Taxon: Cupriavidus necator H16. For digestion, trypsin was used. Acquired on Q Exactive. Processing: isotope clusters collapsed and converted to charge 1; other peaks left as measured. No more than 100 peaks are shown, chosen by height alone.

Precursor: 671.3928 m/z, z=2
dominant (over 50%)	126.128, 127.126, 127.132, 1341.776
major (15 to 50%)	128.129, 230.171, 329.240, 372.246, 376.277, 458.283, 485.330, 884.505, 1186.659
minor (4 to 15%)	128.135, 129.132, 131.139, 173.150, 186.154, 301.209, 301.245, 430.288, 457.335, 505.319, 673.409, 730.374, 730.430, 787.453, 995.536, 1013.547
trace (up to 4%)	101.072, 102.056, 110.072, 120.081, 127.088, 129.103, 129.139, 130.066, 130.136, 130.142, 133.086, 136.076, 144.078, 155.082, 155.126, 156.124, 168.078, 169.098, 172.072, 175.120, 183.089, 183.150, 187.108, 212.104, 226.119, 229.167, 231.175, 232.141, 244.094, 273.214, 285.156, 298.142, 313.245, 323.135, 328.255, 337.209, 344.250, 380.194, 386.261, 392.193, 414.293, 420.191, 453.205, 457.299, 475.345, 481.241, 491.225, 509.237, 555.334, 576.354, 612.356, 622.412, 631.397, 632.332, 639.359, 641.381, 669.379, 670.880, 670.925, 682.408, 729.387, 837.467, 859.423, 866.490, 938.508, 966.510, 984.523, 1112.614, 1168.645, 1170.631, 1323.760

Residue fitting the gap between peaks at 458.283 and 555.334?
Peak-to-peak difference 97.051; matches proline (P), residue mass 97.053.

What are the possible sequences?
1. [+229.1629]-VEPGGPAEK[+229.1629] (near certain)

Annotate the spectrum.
376.277 is y1+ +K[+229.1629], 505.319 is y2+ +E, 576.354 is y3+ +A, 673.409 is y4+ +P, 337.209 is y4++, 730.430 is y5+ +G, 787.453 is y6+ +G, 884.505 is y7+ +P, 1013.547 is y8+ +E, 329.240 is b1+ +[+229.1629]-V, 458.283 is b2+ +E, 555.334 is b3+ +P, 612.356 is b4+ +G, 669.379 is b5+ +G, 837.467 is b7+ +PA, 966.510 is b8+ +E, 866.490 is y7-H2O+, 995.536 is y8-H2O+, 301.245 is a1+, 430.288 is a2+, 641.381 is a5+, 1341.776 is p+, 212.104 is internal-PGG, 226.119 is internal-GPA, 298.142 is internal-PAE, 380.194 is internal-PGGPA, 509.237 is internal-PGGPAE, 102.056 is Imm-E, 230.171 is cleaved tag, 126.128 is reporter, 127.126 is reporter, 127.132 is reporter, 128.129 is reporter, 128.135 is reporter, 129.132 is reporter, 129.139 is reporter, 130.136 is reporter, 130.142 is reporter, 131.139 is reporter, 231.175 is cleaved tag iso1

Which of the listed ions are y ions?
y1, y2, y3, y4, y5, y6, y7 and y8.

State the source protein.
Probable periplasmic serine endoprotease DegP-like (H16_A2560, Q0K8M8), residues 311 to 319.

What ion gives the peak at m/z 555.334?
The signal at m/z 555.334 corresponds to b3+, namely the first 3 residues (VEP), charge 1+.

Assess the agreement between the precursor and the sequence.
The theoretical m/z is 671.3926, which gives an error of +0.4 ppm.